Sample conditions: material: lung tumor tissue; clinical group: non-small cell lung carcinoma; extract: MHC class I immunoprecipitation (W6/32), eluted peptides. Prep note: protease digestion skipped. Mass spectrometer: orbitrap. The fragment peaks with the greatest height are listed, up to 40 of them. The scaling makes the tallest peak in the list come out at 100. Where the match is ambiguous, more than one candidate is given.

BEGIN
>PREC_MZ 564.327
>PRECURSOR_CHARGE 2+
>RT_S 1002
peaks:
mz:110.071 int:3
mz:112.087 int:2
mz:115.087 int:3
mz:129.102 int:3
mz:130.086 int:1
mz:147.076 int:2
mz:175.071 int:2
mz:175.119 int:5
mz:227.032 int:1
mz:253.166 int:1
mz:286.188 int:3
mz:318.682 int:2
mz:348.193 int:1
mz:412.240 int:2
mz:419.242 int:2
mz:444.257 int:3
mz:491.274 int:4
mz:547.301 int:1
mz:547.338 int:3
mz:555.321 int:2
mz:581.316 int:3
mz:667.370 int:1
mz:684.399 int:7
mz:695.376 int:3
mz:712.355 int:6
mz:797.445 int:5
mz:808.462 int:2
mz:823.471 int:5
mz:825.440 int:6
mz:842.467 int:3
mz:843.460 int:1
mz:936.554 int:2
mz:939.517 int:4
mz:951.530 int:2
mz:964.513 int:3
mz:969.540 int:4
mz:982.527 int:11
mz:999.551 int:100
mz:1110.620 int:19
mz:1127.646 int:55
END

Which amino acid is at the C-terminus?
Residue: lysine (K).

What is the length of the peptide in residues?
The peptide is 9 residues long.

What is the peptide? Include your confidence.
{"SSIRHMIRK": "99%"}

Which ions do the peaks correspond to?
y4 (547.338); y5 (684.399); b2 (175.071); b4 (444.257); b5 (581.316); b6 (712.355); b7 (825.440); b8++ (491.274); y1-H2O (129.102); y1-NH3 (130.086); y2-NH3 (286.188); y5-NH3 (667.370); y6-NH3 (823.471); y6-NH3++ (412.240); y7-NH3 (936.554); b8-NH3 (964.513); a2 (147.076); a7 (797.445); prec-H2O++ (555.321); prec (1127.646); Imm-H (110.071); Imm-R-NH3 (112.087)